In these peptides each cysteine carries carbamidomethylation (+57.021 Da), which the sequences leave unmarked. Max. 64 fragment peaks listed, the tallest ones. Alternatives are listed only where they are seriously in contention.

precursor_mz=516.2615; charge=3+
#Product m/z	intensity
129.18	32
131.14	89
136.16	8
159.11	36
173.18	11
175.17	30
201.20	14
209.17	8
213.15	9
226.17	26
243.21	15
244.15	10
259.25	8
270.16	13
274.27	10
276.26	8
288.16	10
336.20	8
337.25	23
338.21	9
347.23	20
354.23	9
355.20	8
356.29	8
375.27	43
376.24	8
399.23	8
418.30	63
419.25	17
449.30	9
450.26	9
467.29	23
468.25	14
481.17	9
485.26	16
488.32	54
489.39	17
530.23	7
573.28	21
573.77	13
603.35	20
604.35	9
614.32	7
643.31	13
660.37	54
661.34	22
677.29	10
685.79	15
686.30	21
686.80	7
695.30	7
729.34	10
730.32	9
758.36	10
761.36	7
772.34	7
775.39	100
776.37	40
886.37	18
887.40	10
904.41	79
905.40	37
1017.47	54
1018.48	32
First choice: SAENKLEN(deam)GDITVR
Reliability: 98%
PTMs: deamidation on N8 | Calculated mass: 1545.7635 Da | Intensity explained: 60% | Cleavages seen: 12 of 13 | Precursor neutral mass: 1545.763 Da | Order not shown by the fragments: S1-A2
Peaks accounted for: a2 131.14 | b2 159.11 | y1 175.17 | b3-H2O 270.16 | y2 274.27 | b3 288.16 | y3 375.27 | y3 isotope 376.24 | y4 488.32 | y4 isotope 489.39 | y10++ 573.28 | y5 603.35 | y5 isotope 604.35 | b6 643.31 | y6 660.37 | y6 isotope 661.34 | y12++ 695.30 | y7-NH3 758.36 | b7 772.34 | y7 775.39 | y7 isotope 776.37 | y8 904.41 | y8 isotope 905.40 | y9 1017.47 | y9 isotope 1018.48

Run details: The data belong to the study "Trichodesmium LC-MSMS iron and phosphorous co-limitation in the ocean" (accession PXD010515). This sample is of Trichodesmium erythraeum IMS101 origin. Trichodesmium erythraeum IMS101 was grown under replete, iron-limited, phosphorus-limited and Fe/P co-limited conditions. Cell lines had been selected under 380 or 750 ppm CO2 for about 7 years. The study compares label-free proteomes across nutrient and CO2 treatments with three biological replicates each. The sample was digested using trypsin. Tandem mass spectra were obtained on Orbitrap Fusion. Fragment masses are of low resolution, good to about 0.5 m/z.